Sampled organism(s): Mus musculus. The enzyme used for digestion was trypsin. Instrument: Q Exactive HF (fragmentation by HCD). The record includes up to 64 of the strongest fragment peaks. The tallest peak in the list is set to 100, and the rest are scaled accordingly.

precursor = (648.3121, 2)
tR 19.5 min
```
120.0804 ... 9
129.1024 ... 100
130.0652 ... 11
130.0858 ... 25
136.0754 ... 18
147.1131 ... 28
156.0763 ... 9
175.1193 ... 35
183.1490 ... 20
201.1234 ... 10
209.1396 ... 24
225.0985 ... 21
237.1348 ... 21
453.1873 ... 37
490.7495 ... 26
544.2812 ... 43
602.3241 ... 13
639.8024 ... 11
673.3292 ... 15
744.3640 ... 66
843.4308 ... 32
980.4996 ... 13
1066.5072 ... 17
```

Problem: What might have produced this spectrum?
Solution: {"WEHVAEPQGSR": 0.99}

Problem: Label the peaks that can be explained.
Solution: 175.1193 -> y1, 209.1396 -> internal-HV-CO, 237.1348 -> internal-HV, 453.1873 -> b3, 490.7495 -> y9++, 544.2812 -> y5, 639.8024 -> precursor-NH3++, 673.3292 -> y6, 744.3640 -> y7, 843.4308 -> y8, 980.4996 -> y9

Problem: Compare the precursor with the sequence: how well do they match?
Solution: A theoretical m/z of 648.3100 puts the error at +3.2 ppm.

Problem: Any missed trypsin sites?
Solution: None present.

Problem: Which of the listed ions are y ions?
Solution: y1, y5, y6, y7, y8 and y9.